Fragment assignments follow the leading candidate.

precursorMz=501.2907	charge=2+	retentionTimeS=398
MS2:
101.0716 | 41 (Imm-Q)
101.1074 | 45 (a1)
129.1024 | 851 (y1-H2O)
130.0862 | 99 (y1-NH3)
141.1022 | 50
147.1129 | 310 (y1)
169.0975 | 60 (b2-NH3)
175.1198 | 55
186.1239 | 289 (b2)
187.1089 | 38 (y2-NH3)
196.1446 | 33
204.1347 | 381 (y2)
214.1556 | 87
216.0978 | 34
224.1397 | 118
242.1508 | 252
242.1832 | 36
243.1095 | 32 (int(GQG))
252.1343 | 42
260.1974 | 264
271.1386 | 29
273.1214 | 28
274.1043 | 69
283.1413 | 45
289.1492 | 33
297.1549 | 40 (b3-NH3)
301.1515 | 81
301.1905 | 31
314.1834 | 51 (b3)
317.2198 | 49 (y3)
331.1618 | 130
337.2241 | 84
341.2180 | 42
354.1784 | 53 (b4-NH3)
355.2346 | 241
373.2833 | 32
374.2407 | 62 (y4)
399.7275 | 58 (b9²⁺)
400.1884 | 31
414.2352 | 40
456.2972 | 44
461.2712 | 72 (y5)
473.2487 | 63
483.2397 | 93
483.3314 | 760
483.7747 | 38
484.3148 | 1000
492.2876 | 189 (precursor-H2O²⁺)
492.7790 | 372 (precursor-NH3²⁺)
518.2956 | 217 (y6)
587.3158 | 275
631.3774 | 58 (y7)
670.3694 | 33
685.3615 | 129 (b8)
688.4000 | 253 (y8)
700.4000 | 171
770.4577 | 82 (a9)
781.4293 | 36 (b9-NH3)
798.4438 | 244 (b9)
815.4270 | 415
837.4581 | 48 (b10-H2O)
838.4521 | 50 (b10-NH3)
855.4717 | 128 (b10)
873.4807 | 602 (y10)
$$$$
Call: KGQGIGSGLGK, probability 99%
Modified residues: none; Molecular formula: C42H76N14O14; Calculated monoisotopic mass: 1000.5665 Da; Order taken from the database: none

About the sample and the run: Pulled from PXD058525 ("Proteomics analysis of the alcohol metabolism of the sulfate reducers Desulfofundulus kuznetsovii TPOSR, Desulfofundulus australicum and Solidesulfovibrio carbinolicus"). Sample details: organism: Desulfofundulus kuznetsovii; strain: TPOSR; material: cells; genotype: wild type; treatment: electron donor: lactate (control); dose: 20 mM; time: mid-exponential phase; setting: 55 °C. Digestion protease: trypsin. MS instrument: Orbitrap Exploris 480 | fragmentation: HCD.